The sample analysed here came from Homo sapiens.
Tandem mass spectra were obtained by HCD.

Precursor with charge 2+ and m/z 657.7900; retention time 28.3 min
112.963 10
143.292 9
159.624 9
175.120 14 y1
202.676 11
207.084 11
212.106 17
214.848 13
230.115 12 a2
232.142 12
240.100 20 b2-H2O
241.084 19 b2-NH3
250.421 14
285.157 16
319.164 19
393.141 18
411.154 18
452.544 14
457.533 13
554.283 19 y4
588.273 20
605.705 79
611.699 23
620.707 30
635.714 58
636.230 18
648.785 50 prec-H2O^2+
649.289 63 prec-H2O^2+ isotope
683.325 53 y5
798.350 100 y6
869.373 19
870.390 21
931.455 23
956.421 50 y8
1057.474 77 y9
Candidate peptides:
* QETSADEMTFR (near certain)
Molecular formula: C53H83N15O22S
Mass error: +7.3 ppm
Explained intensity: 49%
Cleavages seen: 6 of 10
From protein: Ermin (ERMN, Q8TAM6)
Position in protein: 100-110
Organism: Homo sapiens
Precursor neutral mass: 1313.565 Da